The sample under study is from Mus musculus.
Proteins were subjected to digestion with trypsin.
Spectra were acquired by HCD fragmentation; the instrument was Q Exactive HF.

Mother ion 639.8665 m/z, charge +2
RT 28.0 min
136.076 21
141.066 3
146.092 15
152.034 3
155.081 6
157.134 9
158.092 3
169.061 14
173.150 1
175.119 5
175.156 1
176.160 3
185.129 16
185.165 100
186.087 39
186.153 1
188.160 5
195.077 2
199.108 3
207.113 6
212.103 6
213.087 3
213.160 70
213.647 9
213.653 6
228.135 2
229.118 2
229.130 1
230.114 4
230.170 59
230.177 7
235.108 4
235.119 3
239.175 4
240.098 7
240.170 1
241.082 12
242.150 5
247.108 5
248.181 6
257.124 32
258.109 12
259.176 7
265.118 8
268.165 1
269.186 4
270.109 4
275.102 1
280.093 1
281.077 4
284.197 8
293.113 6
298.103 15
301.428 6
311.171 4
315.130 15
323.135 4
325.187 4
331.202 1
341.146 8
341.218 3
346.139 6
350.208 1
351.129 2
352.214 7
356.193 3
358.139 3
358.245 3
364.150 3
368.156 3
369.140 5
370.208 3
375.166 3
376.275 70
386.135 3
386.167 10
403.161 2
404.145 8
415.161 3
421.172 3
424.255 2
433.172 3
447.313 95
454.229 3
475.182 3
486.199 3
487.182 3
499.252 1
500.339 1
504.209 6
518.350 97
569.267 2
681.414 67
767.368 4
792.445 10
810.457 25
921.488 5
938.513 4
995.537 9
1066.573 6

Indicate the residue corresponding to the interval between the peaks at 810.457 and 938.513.
The gap comes to 128.056. The residue that fits is glutamine (Q), residue mass 128.059.

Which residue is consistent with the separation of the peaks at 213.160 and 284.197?
The difference is 71.037, which corresponds to alanine (A), residue mass 71.037.

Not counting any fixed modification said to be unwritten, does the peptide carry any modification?
Yes, it carries a TMT 6/10/11-plex tag on K10.

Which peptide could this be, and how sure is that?
VLAGQEYAAK[TMT6plex]
Probability: 0.99

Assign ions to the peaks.
376.275 y1
447.313 y2
518.350 y3
681.414 y4
810.457 y5
938.513 y6
995.537 y7
1066.573 y8
213.160 b2
284.197 b3
341.218 b4
500.339 y3-H2O
792.445 y5-H2O
921.488 y6-NH3
185.165 a2
157.134 internal LA-CO
158.092 internal GQ-CO
185.129 internal LA
186.087 internal GQ
207.113 internal YA-CO
230.114 internal QE-CO
235.108 internal YA
240.098 internal QE-H2O
242.150 internal LAG
257.124 internal AGQ
258.109 internal QE
265.118 internal EY-CO
275.102 internal EY-H2O
293.113 internal EY
315.130 internal GQE
346.139 internal EYA-H2O
364.150 internal EYA
370.208 internal LAGQ
386.167 internal AGQE
403.161 internal QEY-H2O
421.172 internal QEY
136.076 imm. Y
230.170 intact tag